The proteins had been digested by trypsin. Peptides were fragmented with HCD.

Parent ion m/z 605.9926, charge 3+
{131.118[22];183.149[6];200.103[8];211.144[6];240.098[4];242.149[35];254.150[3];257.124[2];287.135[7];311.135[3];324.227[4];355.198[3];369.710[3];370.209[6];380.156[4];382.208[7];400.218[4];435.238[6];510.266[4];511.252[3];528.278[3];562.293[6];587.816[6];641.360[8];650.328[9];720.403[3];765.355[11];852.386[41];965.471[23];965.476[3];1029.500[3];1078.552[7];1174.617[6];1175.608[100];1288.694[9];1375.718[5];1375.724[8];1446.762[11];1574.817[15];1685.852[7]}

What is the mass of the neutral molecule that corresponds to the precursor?
Mass (neutral) 1814.956 Da, computed as (m/z − 1.00728) × 3.

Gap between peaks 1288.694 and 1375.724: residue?
The spacing of 87.030 matches serine (S), whose residue mass is 87.032.

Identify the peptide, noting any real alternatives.
LQQASLPLLSN[Deamidated]TNC[Carbamidomethyl]KK, 95%

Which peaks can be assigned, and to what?
183.149 is LP-CO internal, 200.103 is QA internal, 211.144 is LP internal, 242.149 is b2, 257.124 is QQ internal, 287.135 is QAS internal, 324.227 is LPL internal, 370.209 is b3, 400.218 is QASL internal, 435.238 is y3, 510.266 is b5-H2O, 511.252 is b5-NH3, 528.278 is b5, 641.360 is b6, 650.328 is y5, 720.403 is b7-H2O, 765.355 is y6, 852.386 is y7, 965.471 is y8, 1078.552 is y9, 1175.608 is y10, 1288.694 is y11, 1375.724 is y12, 1446.762 is y13, 1574.817 is y14, 1685.852 is y15-NH3

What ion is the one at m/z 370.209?
mz=370.209; ion=b3; description=the first 3 residues (LQQ), charge 1+

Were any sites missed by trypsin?
1: after K15.

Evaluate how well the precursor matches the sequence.
Error in ppm: 0.0 (calculated m/z 605.9926).

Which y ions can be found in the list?
y3, y5, y6, y7, y8, y9, y10, y11, y12, y13 and y14.